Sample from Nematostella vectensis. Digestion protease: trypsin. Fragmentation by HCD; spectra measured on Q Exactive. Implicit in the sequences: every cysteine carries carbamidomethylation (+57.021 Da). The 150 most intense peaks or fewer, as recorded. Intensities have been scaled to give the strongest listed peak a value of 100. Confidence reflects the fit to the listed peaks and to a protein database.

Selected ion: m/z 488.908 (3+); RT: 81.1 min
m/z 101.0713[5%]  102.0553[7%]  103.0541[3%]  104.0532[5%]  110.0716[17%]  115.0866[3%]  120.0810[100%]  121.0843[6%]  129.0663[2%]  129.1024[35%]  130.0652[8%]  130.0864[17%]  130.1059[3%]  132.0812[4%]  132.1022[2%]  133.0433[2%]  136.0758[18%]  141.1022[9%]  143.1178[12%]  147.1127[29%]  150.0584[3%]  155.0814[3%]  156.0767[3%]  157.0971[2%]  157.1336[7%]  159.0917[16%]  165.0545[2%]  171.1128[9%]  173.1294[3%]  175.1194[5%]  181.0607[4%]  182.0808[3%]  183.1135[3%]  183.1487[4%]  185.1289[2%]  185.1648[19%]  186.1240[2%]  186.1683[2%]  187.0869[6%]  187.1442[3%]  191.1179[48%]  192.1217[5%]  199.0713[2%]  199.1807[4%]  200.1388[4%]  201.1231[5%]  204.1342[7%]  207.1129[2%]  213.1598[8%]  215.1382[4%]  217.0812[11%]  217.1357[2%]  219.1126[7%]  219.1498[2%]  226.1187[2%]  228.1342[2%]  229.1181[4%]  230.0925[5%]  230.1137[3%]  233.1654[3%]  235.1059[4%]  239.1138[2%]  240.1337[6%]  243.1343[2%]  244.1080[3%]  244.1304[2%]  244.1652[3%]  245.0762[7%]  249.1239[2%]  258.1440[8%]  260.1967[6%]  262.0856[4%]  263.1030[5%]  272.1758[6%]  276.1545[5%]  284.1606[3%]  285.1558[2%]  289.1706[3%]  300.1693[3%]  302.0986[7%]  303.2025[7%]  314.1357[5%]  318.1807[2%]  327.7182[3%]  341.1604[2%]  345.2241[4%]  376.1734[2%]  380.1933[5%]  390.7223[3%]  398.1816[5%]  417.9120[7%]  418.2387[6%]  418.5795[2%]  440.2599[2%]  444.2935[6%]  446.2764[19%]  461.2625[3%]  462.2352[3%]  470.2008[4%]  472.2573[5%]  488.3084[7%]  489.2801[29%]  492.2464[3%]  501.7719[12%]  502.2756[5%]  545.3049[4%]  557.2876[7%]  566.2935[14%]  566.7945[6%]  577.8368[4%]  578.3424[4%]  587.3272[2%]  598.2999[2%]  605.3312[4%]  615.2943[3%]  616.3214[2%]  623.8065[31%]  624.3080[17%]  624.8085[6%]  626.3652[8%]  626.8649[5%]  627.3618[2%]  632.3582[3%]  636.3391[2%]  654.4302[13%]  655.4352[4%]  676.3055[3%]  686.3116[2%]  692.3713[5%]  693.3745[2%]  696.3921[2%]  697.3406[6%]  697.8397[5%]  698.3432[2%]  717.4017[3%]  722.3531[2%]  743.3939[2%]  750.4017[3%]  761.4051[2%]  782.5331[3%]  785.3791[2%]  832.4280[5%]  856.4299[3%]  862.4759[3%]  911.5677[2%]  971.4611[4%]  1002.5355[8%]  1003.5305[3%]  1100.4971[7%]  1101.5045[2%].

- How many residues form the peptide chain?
  12 residues long.

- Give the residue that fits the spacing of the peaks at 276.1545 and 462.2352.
  The match is tryptophan (W): gap 186.0807, residue mass 186.0793.

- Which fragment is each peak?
  y1 +K = 147.1127; y2 +E = 276.1545; y3 +W = 462.2352; y5 +RV = 717.4017; y6 +D = 832.4280; y8 +GL = 1002.5355; y8++ = 501.7719; y9++ +E = 566.2935; y10++ +D = 623.8065; y11++ +F = 697.3406; b2 +AF = 219.1126; y1-H2O = 129.1024; y1-NH3 = 130.0864; y2-H2O = 258.1440; y9-H2O++ = 557.2876; y10-NH3++ = 615.2943; a2 = 191.1179; int GL-CO = 143.1178; int GL = 171.1128; int LD-CO = 201.1231; int DE-CO = 217.0812; int LD = 229.1181; int FD-CO = 235.1059; int DE = 245.0762; int FD = 263.1030; int DEG = 302.0986; Imm-E = 102.0553; Imm-F = 120.0810; Imm-W = 159.0917; Imm-F 13C = 121.0843; y1-H2O 13C = 130.1059; a2 13C = 192.1217; y8++ 13C = 502.2756; y9++ 13C = 566.7945; y10++ 13C = 624.3080; y10++ 13C2 = 624.8085; y11++ 13C = 697.8397; y11++ 13C2 = 698.3432; y8 13C = 1003.5305

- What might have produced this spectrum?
  AFDEGLDRVWEK (prob. 0.99)
Probable second peptide in the scan: LVPGWEKPIVIGR (3+), giving y1 = 175.1194; b2 = 213.1598; y3 = 345.2241; y4 = 444.2935; y6 = 654.4302; y8 = 911.5677